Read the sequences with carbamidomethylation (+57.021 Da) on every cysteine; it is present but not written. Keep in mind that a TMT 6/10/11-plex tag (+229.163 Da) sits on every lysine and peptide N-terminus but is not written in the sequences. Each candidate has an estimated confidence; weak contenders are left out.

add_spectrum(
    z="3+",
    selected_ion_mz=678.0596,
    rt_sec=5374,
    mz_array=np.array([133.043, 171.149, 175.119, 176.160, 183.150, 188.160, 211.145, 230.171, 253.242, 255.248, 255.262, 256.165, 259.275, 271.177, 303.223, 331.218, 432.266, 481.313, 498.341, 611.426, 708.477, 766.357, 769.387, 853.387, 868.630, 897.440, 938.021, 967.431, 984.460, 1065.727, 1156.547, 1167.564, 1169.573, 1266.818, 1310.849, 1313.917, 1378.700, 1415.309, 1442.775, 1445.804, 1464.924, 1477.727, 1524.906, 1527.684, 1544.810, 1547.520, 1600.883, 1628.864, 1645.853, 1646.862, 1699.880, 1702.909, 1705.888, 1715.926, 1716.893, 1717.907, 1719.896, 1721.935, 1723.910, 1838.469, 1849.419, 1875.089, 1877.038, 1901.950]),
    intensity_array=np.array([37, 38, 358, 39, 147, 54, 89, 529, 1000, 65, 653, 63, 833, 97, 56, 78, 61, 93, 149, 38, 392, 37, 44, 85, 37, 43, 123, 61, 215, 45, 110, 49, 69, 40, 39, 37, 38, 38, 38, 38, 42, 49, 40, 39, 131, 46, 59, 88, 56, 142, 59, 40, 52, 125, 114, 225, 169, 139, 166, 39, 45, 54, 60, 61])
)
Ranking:
* TTSCSSNKPLPIIR	99%
PTMs: only the fixed ones
Explained intensity: 27%
Bond coverage: 9 of 13
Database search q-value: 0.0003
Ions assigned: tag ion 230.171, y6 708.477, y1 175.119, y4 498.341, y2-NH3 271.177, y4-NH3 481.313, b6 853.387, b1 331.218, b2 432.266, b7 967.431, y12 1600.883, a1 303.223, y7 1065.727, y9 1266.818, y5 611.426, b5 766.357, immonium C(cam) 133.043

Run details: Derived from Mytilus galloprovincialis. Digested with trypsin. The experiment used LTQ Orbitrap Elite as its mass spectrometer.